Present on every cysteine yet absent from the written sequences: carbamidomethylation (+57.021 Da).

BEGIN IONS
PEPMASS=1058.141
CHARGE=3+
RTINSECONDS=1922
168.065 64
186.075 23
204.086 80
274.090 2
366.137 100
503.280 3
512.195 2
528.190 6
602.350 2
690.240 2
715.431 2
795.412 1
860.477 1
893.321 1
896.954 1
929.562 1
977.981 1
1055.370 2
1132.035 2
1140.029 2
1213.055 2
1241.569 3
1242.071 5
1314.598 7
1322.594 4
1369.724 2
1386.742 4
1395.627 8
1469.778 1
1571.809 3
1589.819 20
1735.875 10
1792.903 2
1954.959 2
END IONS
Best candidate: EVNDTLLVNELK carrying about 1785 Da of N-glycan of unsettled composition, taking the precursor as the M+1 isotope peak (strong, 90%)
Peaks accounted for: ox HexHexNAc (366.137) | ox HexNAc (204.086) | ox HexNAc-2H2O (168.065) | ox HexNAc-H2O (186.075) | Y1 (1589.819) | ox Hex2HexNAc (528.190) | Y0 (1386.742) | y4 (503.280) | y6 (715.431) | Y2 (1792.903) | y5 (602.350) | Y3 (1954.959) | Y5++ (1140.029) | y8 (929.562) | Y1++ (795.412) | Y2++ (896.954) | Y3++ (977.981)

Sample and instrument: The digestion used trypsin. Fragmentation method: HCD.